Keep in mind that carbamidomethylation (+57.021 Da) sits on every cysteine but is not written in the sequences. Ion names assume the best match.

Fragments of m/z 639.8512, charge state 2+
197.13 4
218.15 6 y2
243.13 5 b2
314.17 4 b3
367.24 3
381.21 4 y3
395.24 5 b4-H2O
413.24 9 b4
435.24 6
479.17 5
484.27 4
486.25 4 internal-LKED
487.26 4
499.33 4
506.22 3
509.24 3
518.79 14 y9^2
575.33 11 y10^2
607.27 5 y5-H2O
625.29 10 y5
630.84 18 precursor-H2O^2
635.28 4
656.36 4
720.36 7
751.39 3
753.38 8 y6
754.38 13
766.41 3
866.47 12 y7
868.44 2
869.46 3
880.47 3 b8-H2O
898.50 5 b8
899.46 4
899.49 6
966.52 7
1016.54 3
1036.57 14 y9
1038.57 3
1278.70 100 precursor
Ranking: {"ELAVLKEDYAK": "99%"}
Mods: none
Molecular formula: C58H95N13O19
Mass error: +0.9 ppm
Intensity explained: 70%
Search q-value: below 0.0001
Observed mass: 1277.688 Da

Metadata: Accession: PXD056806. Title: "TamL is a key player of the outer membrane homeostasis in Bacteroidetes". Sampled organism(s): Flavobacterium johnsoniae. The sample: medium: CYE medium. The protein sample was treated with trypsin for digestion. The instrument was timsTOF Pro.